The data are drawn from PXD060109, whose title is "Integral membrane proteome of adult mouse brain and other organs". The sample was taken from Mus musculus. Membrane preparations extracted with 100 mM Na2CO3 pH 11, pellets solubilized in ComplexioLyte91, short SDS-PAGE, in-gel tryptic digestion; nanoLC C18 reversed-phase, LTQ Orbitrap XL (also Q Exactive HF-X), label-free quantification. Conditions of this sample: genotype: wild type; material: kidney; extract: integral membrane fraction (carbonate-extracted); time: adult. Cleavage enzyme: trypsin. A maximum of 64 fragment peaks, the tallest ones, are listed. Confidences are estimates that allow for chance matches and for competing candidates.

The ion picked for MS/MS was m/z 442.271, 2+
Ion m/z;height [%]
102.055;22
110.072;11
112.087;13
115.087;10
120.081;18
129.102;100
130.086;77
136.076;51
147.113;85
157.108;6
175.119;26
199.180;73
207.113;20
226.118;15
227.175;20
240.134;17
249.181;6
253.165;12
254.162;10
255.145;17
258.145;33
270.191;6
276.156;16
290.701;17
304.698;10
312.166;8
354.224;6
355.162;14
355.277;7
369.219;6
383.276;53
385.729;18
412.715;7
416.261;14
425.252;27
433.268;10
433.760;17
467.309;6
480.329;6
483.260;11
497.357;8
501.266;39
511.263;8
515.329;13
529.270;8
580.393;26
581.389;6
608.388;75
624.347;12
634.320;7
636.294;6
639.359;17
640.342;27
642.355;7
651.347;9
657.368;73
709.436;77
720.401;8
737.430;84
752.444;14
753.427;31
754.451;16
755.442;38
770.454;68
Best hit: LLRPQEK
Certainty: 99%
Other candidates: n/a
Precursor neutral mass: 882.527 Da; Residues the ladder does not order: none
Identified fragments: 129.102: y1-H2O+ | 147.113: y1+ | 737.430: b6+ | 130.086: y1-NH3+ | 709.436: a6+ | 608.388: b5+ | 199.180: a2+ | 657.368: y5+ | 770.454: y6+ | 383.276: b3+ | 501.266: y4+ | 258.145: y2-H2O+ | 753.427: y6-NH3+ | 640.342: y5-NH3+ | 580.393: a5+ | 102.055: E immonium | 227.175: b2+ | 385.729: y6++ | 639.359: y5-H2O+ | 433.760: precursor-NH3++ | 276.156: y2+ | 226.118: internal PQ | 355.162: internal PQE | 752.444: y6-H2O+ | 112.087: R-NH3 immonium | 483.260: y4-H2O+ | 254.162: internal RP | 304.698: b5++ | 433.268: precursor-H2O++ | 511.263: internal RPQE | 720.401: b6-NH3+ | 369.219: b6++ | 480.329: b4+ | 270.191: internal LR